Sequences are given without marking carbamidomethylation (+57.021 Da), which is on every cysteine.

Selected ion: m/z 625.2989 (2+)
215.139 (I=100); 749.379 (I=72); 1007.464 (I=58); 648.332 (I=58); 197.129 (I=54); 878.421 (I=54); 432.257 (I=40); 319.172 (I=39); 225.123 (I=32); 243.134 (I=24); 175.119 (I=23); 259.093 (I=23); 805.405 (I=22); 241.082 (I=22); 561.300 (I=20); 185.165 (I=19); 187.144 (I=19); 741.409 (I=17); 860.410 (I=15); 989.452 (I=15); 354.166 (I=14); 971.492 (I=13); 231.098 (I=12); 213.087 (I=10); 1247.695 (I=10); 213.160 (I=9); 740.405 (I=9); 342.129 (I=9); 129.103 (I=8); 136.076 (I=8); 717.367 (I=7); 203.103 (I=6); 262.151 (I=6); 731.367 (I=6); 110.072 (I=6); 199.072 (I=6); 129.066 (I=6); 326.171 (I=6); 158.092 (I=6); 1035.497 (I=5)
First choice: ELEETSELGSR
How sure: 99%
Runners-up: none in contention
Modifications: none; Chemical formula: C50H84N14O23; Theoretical neutral mass: 1248.5834 Da; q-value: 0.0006; Observed mass: 1248.583 Da
Peak annotations: 215.139 (a2), 749.379 (y7), 1007.464 (y9), 648.332 (y6), 878.421 (y8), 432.257 (y4), 319.172 (y3), 225.123 (b2-H2O), 243.134 (b2), 175.119 (y1), 259.093 (internal-EE), 241.082 (internal-EE-H2O), 561.300 (y5), 860.410 (y8-H2O), 989.452 (y9-H2O), 354.166 (b3-H2O), 231.098 (internal-ET), 213.087 (internal-ET-H2O), 203.103 (internal-ET-CO), 262.151 (y2), 731.367 (y7-H2O), 158.092 (y1-NH3)

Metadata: Species in the dataset: Spodoptera frugiperda and Trichoplusia ni. Sample conditions: strain: Sf21; material: cells; extract: tryptic peptides, high pH reversed-phase prefractionated; method: MaxQuant Andromeda peak list, HCD FTMS. Protease used: trypsin. Peaks come from MaxQuant's processed lists, in which most multiply charged fragments are given as 1+.